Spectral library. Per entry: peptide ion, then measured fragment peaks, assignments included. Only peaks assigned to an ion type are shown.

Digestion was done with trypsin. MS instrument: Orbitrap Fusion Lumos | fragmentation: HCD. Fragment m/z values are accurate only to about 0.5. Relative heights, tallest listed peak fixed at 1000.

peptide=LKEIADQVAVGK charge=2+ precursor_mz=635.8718
186.19 (51) y2-H2O,
204.16 (288) y2,
225.22 (52) b2-NH3,
242.19 (284) b2,
286.22 (126) y3-NH3,
303.22 (172) y3,
343.20 (38) a3,
353.29 (83) b3-H2O,
371.30 (386) b3,
372.29 (51) b3 13C,
374.27 (238) y4,
375.31 (46) y4 13C,
473.38 (91) y5,
484.39 (73) b4,
527.34 (41) a5,
555.37 (51) b5,
579.61 (571) y11 2+,
584.35 (160) y6-NH3,
585.37 (42) y6-NH3 13C,
601.44 (123) y6,
670.44 (44) b6,
716.49 (230) y7,
717.39 (55) y7 13C,
787.49 (547) y8,
788.47 (190) y8 13C,
798.44 (57) b7,
897.53 (68) b8,
900.60 (462) y9,
901.58 (185) y9 13C,
968.61 (109) b9,
969.63 (44) b9 13C,
1011.59 (119) y10-H2O,
1029.62 (1000) y10,
1030.63 (524) y10 13C,
1067.62 (86) b10,
1068.61 (47) b10 13C
Confidence: confident, 99%

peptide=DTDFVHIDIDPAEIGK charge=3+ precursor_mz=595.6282
189.10 (521) a2,
199.05 (160) b2-H2O,
204.14 (216) y2,
217.11 (243) b2,
307.84 (303) y6 2+,
314.10 (124) b3-H2O,
317.24 (211) y3,
332.12 (78) b3,
446.30 (110) y4,
463.40 (83) b8-H2O 2+,
499.29 (252) y5-H2O,
500.24 (56) y5-H2O 13C,
517.40 (134) y5,
577.45 (81) b10-H2O 2+,
604.56 (587) y11 2+,
614.41 (1000) y6,
615.39 (331) y6 13C,
654.15 (152) y12 2+,
715.34 (65) b6,
727.56 (318) y13 2+,
729.42 (218) y7,
730.39 (54) y7 13C,
785.16 (638) y14 2+,
828.44 (60) b7,
842.47 (115) y8,
925.41 (60) b8-H2O,
943.48 (113) b8,
944.43 (68) b8 13C,
957.52 (332) y9,
958.54 (178) y9 13C,
1070.57 (301) y10,
1071.56 (137) y10 13C,
1171.56 (58) b10,
1207.73 (100) y11,
1208.66 (66) y11 13C
Confidence: confident, 99%

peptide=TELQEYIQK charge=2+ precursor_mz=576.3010
203.15 (681) a2,
231.12 (769) b2,
275.19 (282) y2,
316.15 (152) a3,
344.14 (182) b3,
388.31 (301) y3,
461.27 (221) y7 2+,
472.30 (199) b4,
551.44 (175) y4,
567.42 (253) prec-H2O 2+,
662.41 (148) y5-H2O,
680.41 (444) y5,
681.44 (145) y5 13C,
808.44 (478) y6,
809.45 (193) y6 13C,
921.57 (1000) y7,
922.52 (456) y7 13C
Confidence: confident, 99%

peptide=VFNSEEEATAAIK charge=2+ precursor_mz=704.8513
219.19 (1000) a2,
247.12 (455) b2,
260.16 (112) y2,
331.17 (269) y3,
361.16 (126) b3,
402.28 (232) y4,
403.22 (71) y4 13C,
430.27 (73) b4-H2O,
503.43 (200) y5,
574.43 (324) y6,
575.25 (122) y6 13C,
814.45 (143) y8-H2O,
832.54 (684) y8,
833.53 (228) y8 13C,
943.50 (81) y9-H2O,
961.51 (448) y9,
962.42 (233) y9 13C,
1030.50 (70) y10-H2O,
1048.56 (686) y10,
1049.54 (269) y10 13C,
1144.56 (105) y11-H2O,
1145.62 (296) y11-NH3,
1146.59 (89) y11-NH3 13C,
1162.63 (899) y11,
1163.65 (568) y11 13C,
1292.64 (89) y12-NH3,
1309.67 (130) y12,
1310.60 (67) y12 13C
Confidence: confident, 99%

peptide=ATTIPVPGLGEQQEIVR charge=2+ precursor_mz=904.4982
256.26 (304) b3-H2O or y2-H2O,
359.30 (49) a4,
369.30 (145) b4-H2O,
370.26 (29) b4-H2O 13C,
516.40 (40) y4,
565.43 (30) b6-H2O,
613.64 (652) y11 2+,
644.48 (30) y5,
662.62 (41) b7-H2O,
772.59 (51) y6,
832.63 (34) b9-H2O,
901.60 (33) y7,
958.60 (99) y8,
959.59 (40) y8 13C,
1071.72 (29) y9,
1128.68 (57) y10,
1208.70 (36) y11-NH3,
1225.76 (680) y11,
1226.73 (344) y11 13C,
1324.77 (49) y12,
1421.91 (1000) y13,
1422.80 (606) y13 13C
Confidence: probable, 95%

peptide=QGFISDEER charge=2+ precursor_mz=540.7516
168.13 (74) b2-H2O,
175.06 (59) y1,
186.00 (58) b2,
287.18 (22) y2-NH3,
304.28 (134) y2,
315.23 (62) b3-H2O,
316.15 (72) b3-NH3,
333.15 (128) b3,
374.79 (22) y6 2+,
428.26 (37) b4-H2O,
433.26 (115) y3,
434.27 (29) y3 13C,
516.34 (24) b5-NH3,
531.94 (1000) prec-H2O 2+,
548.30 (177) y4,
549.24 (38) y4 13C,
617.27 (24) y5-H2O,
618.31 (28) y5-NH3,
630.36 (54) b6-H2O,
635.30 (886) y5,
636.27 (273) y5 13C,
748.38 (283) y6,
749.36 (109) y6 13C,
759.33 (38) b7-H2O,
760.25 (13) b7-H2O 13C,
895.47 (213) y7,
896.46 (100) y7 13C,
952.47 (125) y8,
953.47 (56) y8 13C
Confidence: confident, 99%